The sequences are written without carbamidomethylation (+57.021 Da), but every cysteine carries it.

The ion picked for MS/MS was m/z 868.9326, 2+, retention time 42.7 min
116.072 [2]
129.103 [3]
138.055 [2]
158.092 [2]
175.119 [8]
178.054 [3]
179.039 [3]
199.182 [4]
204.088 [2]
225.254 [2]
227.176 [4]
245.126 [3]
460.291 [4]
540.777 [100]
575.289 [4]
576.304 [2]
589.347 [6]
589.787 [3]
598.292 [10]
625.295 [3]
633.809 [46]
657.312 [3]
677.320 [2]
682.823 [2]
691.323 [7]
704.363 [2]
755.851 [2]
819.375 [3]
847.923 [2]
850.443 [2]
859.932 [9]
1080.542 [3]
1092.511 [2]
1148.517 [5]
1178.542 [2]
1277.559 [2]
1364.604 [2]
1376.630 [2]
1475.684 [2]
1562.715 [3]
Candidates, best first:
1. ILEDAN[+0.9840]GYRDEVVSR, 0.99
Molecular formula: C73H117N21O28
Precursor error: +7.5 ppm
Intensity explained: 85%
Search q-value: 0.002
Order not shown by the fragments: G7-R9
Matched peaks: 175.12 (y1) | 460.29 (y4) | 704.36 (y6) | 1080.54 (y9) | 540.78 (y9 2+) | 598.29 (y10 2+) | 633.81 (y11 2+) | 691.32 (y12 2+) | 755.85 (y13 2+) | 227.18 (b2) | 657.31 (b6) | 1148.52 (b10) | 1277.56 (b11) | 1376.63 (b12) | 1475.68 (b13) | 1562.72 (b14) | 158.09 (y1-NH3) | 245.13 (y2-NH3) | 1178.54 (y10-NH3) | 589.79 (y10-NH3 2+) | 625.30 (y11-NH3 2+) | 1364.60 (y12-NH3) | 199.18 (a2) | 859.93 (prec-H2O 2+)

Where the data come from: The proteins underwent trypsin digestion. Spectra were acquired by HCD fragmentation; the instrument was Q Exactive.